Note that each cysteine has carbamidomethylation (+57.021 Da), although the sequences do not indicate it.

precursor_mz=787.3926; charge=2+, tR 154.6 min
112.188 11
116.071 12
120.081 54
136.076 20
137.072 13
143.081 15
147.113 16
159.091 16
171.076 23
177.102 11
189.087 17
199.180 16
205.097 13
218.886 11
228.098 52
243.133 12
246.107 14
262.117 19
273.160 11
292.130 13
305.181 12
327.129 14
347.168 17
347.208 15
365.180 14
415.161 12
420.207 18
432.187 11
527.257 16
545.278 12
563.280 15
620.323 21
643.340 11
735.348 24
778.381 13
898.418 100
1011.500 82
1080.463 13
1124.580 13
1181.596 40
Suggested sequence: STGFGLIYDSIDSAK
Chance of being right: 0.99
Chemical formula: C70H108N16O25 | Monoisotopic mass: 1572.7672 Da | Explained intensity: 71% | Cleavages seen: 11 of 14 | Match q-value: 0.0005 | Species: Physcomitrium patens | Neutral mass: 1572.771 Da
Identified fragments: 120.081: immonium F | 136.076: immonium Y | 147.113: y1 | 171.076: b2-H2O | 177.102: internal GF-CO | 189.087: b2 | 205.097: internal GF | 228.098: b3-H2O | 246.107: b3 | 262.117: internal GFG | 305.181: y3 | 420.207: y4 | 432.187: b5-H2O | 545.278: b6-H2O | 563.280: b6 | 620.323: y6 | 735.348: y7 | 778.381: precursor-H2O^2 | 898.418: y8 | 1011.500: y9 | 1124.580: y10 | 1181.596: y11

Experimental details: The biological material was derived from Physcomitrium patens. The study asks how loss of the plastid/mitochondrial glutathione reductase GR1 affects the moss proteome and redox balance. Wild-type background (redox sensor line) and gr1 knockout protonema were metabolically labelled with 15N and mixed, under low light or after 1 h of high light, with one label swap per light condition. Experimental condition: material: protonema; treatment: high light; time: 1 h; mixed genotypes: wild type background (plastid roGFP2 sensor line) and gr1 knockout. Protease: trypsin. Recorded with HCD fragmentation (instrument: Q Exactive).